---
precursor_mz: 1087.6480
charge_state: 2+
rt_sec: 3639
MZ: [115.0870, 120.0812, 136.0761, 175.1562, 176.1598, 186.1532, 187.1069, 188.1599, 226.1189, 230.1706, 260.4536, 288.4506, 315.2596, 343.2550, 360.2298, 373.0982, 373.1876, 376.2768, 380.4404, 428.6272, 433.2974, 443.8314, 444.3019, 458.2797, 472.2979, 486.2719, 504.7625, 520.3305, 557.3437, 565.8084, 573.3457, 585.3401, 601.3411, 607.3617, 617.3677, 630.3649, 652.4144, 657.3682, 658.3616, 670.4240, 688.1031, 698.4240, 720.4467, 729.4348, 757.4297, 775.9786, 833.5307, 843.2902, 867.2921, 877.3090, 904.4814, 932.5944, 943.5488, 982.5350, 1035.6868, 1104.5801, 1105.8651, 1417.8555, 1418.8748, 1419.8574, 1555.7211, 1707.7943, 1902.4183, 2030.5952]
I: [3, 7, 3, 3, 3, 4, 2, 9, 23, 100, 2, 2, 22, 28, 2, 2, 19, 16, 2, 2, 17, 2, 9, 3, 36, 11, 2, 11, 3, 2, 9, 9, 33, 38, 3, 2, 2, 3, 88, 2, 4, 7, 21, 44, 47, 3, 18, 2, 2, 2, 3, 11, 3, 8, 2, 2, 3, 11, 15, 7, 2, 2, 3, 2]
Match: [TMT6plex]-IEEGVPQFLVLISSGK[TMT6plex]
Reliability: confident, 99%
Elemental formula: C95[13C]8H170N20[15N]2O28
Precursor mass error: +2.3 ppm
Share of listed intensity explained: 85%
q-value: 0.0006
Source protein: Collagen alpha-3(VI) chain (Col6a3, E9PWQ3)
Residues: 1329-1344
Taxon: Mus musculus
Neutral mass: 2173.281 Da
Ions assigned: imm. F 120.0812, int(PQ) 226.1189, tag ion 230.1706, a1 315.2596, b1 343.2550, int(FLV) 360.2298, int(PQF) 373.1876, y1 376.2768, y2 433.2974, a2 444.3019, b2 472.2979, int(PQFL) 486.2719, y3 520.3305, a3 573.3457, int(PQFLV) 585.3401, b3 601.3411, y4 607.3617, a4 630.3649, b4 658.3616, int(PQFLVL) 698.4240, y5 720.4467, a5 729.4348, b5 757.4297, y6 833.5307, y7 932.5944, b7 982.5350, y11 1417.8555

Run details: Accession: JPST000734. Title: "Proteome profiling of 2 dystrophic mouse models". Source species: Mus musculus. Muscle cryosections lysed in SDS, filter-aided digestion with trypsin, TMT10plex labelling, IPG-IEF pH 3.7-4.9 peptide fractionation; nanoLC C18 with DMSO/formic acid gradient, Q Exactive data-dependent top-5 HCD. Experimental condition: strain: C57BL/6 background; material: tibialis anterior muscle; health: mixed: healthy and Duchenne muscular dystrophy models; time: 80 weeks of age; multiplexed genotypes: wild type, mdx, mdx52 (3 mice each); fraction: IEF fraction 53. Digested with trypsin. The mass spectrometer used was Q Exactive, with HCD as the fragmentation method.